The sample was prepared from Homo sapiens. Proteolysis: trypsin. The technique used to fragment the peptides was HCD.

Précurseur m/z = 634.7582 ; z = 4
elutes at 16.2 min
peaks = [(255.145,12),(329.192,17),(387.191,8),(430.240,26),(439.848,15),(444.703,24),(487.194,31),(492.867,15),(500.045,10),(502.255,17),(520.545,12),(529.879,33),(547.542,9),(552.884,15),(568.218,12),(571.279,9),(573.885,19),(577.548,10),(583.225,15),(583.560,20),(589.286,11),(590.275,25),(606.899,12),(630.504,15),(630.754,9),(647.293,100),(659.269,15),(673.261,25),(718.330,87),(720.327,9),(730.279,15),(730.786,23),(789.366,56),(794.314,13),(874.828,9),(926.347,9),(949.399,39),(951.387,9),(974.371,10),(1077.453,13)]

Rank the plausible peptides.
C[Carbamidomethyl]RGKSPSDC[Carbamidomethyl]C[Carbamidomethyl]HNQC[Carbamidomethyl]AAGC[Carbamidomethyl]TGPR (confidence 99%)

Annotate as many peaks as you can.
| m/z | ion |
|---|---|
| 329.192 | y3 |
| 430.240 | y4 |
| 590.275 | y5 |
| 647.293 | y6 |
| 718.330 | y7 |
| 789.366 | y8 |
| 949.399 | y9 |
| 1077.453 | y10 |
| 974.371 | y17++ |
| 502.255 | b4 |
| 589.286 | b5 |
| 387.191 | b7++ |
| 444.703 | b8++ |
| 673.261 | b11++ |
| 730.279 | b12++ |
| 487.194 | b12+++ |
| 794.314 | b13++ |
| 529.879 | b13+++ |
| 583.225 | b14+++ |
| 606.899 | b15+++ |
| 255.145 | y2-NH3 |
| 571.279 | b5-H2O |
| 630.504 | precursor-NH3++++ |
| 583.560 | b14+++ M+1 |
| 630.754 | precursor-NH3++++ M+1 |
| 730.786 | b12++ M+1 |

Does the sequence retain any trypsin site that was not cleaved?
Count: 2. Location: after R2 and K4.

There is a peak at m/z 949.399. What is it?
Ion: y9. m/z: 949.399. Corresponds to the last 9 residues (CAAGCTGPR), charge 1+.

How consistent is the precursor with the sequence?
Since the calculated m/z is 634.7583, the error works out to -0.2 ppm.

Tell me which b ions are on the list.
b4, b5, b7, b8, b11, b12, b13, b14 and b15.